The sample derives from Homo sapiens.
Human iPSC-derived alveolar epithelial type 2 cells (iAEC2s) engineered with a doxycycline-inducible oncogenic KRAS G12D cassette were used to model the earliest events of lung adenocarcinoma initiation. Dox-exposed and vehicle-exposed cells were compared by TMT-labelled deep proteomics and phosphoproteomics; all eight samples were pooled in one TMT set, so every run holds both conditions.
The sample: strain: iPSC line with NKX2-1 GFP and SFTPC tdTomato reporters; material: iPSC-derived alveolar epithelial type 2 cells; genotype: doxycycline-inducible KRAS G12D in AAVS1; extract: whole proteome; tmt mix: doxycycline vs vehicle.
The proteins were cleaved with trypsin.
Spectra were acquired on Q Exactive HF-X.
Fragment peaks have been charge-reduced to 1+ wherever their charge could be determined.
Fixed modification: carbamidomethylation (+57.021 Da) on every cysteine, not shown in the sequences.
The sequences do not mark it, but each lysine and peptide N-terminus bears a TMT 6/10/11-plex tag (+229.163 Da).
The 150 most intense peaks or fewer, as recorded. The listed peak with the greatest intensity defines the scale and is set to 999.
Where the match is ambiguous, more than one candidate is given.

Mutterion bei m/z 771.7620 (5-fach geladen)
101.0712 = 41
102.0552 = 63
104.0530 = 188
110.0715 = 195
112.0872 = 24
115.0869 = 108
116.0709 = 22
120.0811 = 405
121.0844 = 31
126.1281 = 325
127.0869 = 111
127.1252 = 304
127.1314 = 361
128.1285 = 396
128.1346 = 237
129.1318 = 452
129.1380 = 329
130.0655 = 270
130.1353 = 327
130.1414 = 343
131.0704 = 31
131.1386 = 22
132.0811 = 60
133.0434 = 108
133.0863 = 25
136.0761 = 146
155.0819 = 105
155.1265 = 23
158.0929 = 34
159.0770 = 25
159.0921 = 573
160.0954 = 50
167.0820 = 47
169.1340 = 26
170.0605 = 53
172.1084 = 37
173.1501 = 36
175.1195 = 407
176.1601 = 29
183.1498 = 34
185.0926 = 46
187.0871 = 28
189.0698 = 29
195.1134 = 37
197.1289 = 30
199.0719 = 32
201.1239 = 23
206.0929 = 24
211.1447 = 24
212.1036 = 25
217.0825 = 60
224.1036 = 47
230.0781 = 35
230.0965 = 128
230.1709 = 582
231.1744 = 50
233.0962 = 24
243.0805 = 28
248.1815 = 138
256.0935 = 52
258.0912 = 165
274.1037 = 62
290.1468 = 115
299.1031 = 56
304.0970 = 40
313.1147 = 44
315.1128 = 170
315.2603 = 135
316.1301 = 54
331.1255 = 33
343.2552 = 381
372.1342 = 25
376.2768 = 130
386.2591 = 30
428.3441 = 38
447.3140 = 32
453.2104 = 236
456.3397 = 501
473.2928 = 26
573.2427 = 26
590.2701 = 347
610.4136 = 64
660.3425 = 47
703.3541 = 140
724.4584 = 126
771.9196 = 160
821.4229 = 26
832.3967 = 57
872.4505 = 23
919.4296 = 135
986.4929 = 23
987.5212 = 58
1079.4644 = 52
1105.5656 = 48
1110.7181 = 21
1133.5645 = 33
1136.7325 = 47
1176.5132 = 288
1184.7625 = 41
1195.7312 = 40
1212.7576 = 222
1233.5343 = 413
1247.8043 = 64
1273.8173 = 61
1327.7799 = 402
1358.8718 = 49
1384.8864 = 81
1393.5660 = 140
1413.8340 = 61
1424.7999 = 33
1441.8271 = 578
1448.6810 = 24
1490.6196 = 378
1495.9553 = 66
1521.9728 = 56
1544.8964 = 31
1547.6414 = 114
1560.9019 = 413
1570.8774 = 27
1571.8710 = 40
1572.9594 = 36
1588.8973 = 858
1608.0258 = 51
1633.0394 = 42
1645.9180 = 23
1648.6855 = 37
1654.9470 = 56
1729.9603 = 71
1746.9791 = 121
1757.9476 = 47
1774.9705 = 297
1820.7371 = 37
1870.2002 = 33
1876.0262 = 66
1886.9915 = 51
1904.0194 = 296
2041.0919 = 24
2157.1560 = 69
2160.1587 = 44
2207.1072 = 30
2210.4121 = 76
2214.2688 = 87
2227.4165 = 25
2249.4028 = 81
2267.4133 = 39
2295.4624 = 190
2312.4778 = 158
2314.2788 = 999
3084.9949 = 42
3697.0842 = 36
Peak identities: y1 = 175.1195, y2 = 290.1468, y3 = 453.2104, y4 = 590.2701, y5 = 703.3541, y6 = 832.3967, y7 = 919.4296, y8 = 1079.4644, y9 = 1176.5132, y10 = 1233.5343, y11 = 1393.5660, y12 = 1490.6196, y13 = 1547.6414, y14 = 1648.6855, y16 = 1820.7371, b1 = 343.2552, b2 = 456.3397, b4 = 610.4136, b5 = 724.4584, b7 = 1212.7576, b8 = 1327.7799, b9 = 1441.8271, b10 = 1588.8973, b11 = 1774.9705, b12 = 1904.0194, b15 = 2207.1072, y1-17 = 158.0929, y4-17 = 573.2427, b7-17 = 1195.7312, b9-17 = 1424.7999, b10-18 = 1570.8774, b10-17 = 1571.8710, b11-17 = 1757.9476, b12-17 = 1886.9915, a1 = 315.2603, a2 = 428.3441, a7 = 1184.7625, a9 = 1413.8340, a10 = 1560.9019, a11 = 1746.9791, a12 = 1876.0262, internal PG-28 = 127.0869, internal PG = 155.0819, internal TG = 159.0770, internal LP-28 = 183.1498, internal MG = 189.0698, internal DT-18 = 199.0719, internal LP = 211.1447, internal DT = 217.0825, internal DN = 230.0781, internal PC-28 = 230.0965, internal GDT-18 = 256.0935, internal PC = 258.0912, internal GDT = 274.1037, internal MGD = 304.0970, internal GPC = 315.1128, internal WE = 316.1301, internal GDTG = 331.1255, internal GPCG = 372.1342, internal KD = 473.2928, internal PGNMKD = 872.4505, Imm-E = 102.0552, Imm-M = 104.0530, Imm-H = 110.0715, Imm-R-17 = 112.0872, Imm-F = 120.0811, Imm-C(cam) = 133.0434, Imm-Y = 136.0761, Imm-W = 159.0921, intact tag = 230.1709, tag reporter = 126.1281, tag reporter = 127.1252, tag reporter = 127.1314, tag reporter = 128.1285, tag reporter = 128.1346, tag reporter = 129.1318, tag reporter = 129.1380, tag reporter = 130.1353, tag reporter = 130.1414, tag reporter = 131.1386, Imm-F 13C = 121.0844, Imm-W 13C = 160.0954, intact tag 13C = 231.1744
Plausible peptides:
#1 ILPGNMKDNFWEMGDTGPCGPCSEIHYDR: 99%
Precursor mass error: +0.3 ppm
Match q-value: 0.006
Protein: Alanine--tRNA ligase, cytoplasmic (AARS1, P49588)
Protein positions: 166-194
Order not fixed by the main ion series: P3-G4, M6-K7, G14-D15